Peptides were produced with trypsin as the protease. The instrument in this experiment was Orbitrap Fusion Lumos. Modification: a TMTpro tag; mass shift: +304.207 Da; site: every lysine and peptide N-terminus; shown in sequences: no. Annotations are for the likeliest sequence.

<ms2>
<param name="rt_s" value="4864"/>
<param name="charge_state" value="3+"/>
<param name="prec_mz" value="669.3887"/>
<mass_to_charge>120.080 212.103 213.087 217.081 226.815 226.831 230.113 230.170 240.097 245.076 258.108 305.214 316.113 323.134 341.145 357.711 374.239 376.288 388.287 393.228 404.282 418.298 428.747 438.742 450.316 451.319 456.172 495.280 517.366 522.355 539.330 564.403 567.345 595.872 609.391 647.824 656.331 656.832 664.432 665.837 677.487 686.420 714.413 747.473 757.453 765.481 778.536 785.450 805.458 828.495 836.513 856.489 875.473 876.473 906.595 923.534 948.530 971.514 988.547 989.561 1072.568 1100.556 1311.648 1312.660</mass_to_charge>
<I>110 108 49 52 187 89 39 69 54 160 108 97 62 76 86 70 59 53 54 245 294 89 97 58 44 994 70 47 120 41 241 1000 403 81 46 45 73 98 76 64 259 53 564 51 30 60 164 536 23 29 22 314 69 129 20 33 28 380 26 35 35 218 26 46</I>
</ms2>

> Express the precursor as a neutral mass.
2005.144 Da = 3 × (m/z − 1.00728).

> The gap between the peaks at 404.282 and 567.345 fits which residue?
The spacing comes out at 163.063. That corresponds to tyrosine (Y), residue mass 163.063.

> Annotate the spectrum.
immonium F 120.080, int. QT-H2O 212.103, int. DE-CO 217.081, int. QT 230.113, int. EQ-H2O 240.097, int. DE 245.076, int. EQ 258.108, intact tag 305.214, int. ADE 316.113, a1 376.288, b1 404.282, y1 451.319, y2 564.403, b2 567.345, y3 677.487, a3 686.420, b3 714.413, a4 757.453, y4 778.536, b4 785.450, a5 828.495, b5 856.489, y5 906.595, b6 971.514, a7 1072.568, b7 1100.556, b9-H2O 1311.648

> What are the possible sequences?
  VYFAADEQTLLK, 99%

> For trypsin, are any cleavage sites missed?
None present.